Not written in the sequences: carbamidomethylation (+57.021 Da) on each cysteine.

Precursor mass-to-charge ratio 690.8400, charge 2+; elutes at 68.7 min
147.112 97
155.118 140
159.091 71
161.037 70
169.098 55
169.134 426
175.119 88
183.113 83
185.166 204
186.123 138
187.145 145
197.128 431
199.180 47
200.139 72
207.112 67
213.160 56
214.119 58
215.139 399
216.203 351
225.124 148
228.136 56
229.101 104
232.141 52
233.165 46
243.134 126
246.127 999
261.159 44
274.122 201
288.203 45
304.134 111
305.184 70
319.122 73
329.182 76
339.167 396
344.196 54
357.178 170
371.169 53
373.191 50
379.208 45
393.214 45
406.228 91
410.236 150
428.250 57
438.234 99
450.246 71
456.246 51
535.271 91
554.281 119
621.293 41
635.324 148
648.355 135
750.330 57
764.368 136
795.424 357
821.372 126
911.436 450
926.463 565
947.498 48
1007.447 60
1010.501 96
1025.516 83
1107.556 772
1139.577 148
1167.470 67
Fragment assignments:
* 175.119 = y1
* 232.141 = y2
* 379.208 = y3
* 450.246 = y4
* 635.324 = y6
* 764.368 = y7
* 911.436 = y8
* 1010.501 = y9
* 1107.556 = y10
* 554.281 = y10++
* 274.122 = b2
* 246.127 = a2
* 344.196 = int(PVF)
Leading candidate: CLPVFENAAFGR [99%]
PTMs: only the fixed ones; Molecular formula: C62H93N17O17S; Calculated mass: 1379.6656 Da; Intensity explained: 32%; Backbone bonds with an ion: 9 of 11; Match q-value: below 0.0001; Protein: Laminin subunit gamma 3 (LAMC3, F1N0T1); Protein positions: 36-47; Measured neutral mass: 1379.665 Da; Stretches of unproven order: C1-L2, N7-A8
Probable co-eluting peptide: ELNVMFIETSAK, charge 2, m/z 691.36; its peaks: y1 147.112, b2 243.134, y3 305.184, b3 357.178, y4 406.228, b4 456.246, y5 535.271, y6 648.355, y7 795.424, y8 926.463, y10 1139.577

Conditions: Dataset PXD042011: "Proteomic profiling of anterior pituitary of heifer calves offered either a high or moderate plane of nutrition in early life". The analysed material came from Bos taurus. Enzyme: trypsin. The measurements used Q Exactive HF as the mass spectrometer and HCD for fragmentation.